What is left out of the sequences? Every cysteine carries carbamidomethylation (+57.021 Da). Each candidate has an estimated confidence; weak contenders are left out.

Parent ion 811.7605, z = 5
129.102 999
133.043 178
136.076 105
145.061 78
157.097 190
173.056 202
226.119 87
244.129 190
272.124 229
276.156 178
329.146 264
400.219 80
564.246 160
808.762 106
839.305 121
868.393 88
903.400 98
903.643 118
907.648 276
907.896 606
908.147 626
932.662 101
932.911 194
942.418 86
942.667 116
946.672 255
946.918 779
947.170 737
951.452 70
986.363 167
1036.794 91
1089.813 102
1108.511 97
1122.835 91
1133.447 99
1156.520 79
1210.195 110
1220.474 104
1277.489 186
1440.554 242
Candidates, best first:
#1 DGVGVCTVCAKVCHKDHEISYAKYGSFFCDCGAKE (prob. 90%)
Mods: only the fixed ones | Formula: C172H260N48O56S5 | Explained intensity: 30% | Bond coverage: 13 of 34 | Precursor neutral mass: 4053.766 Da | Stretches of unproven order: D1-G2, V5-C6, C9-K23, C29-D30, C31-A33, K34-E35
Peak labels:
- 133.043: imm. C(cam)
- 136.076: imm. Y
- 145.061: a2+
- 173.056: b2+
- 244.129: a3+
- 272.124: b3+
- 276.156: y2+
- 329.146: b4+
- 564.246: y5+
- 839.305: y7+
- 1089.813: y27+++
- 1122.835: y28+++
- 1133.447: y9+
- 1156.520: y29+++
- 1220.474: y10+
- 1277.489: y11+
- 1440.554: y12+

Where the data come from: The protease here was Asp-N. Instrument and fragmentation method: Orbitrap Exploris 480, HCD.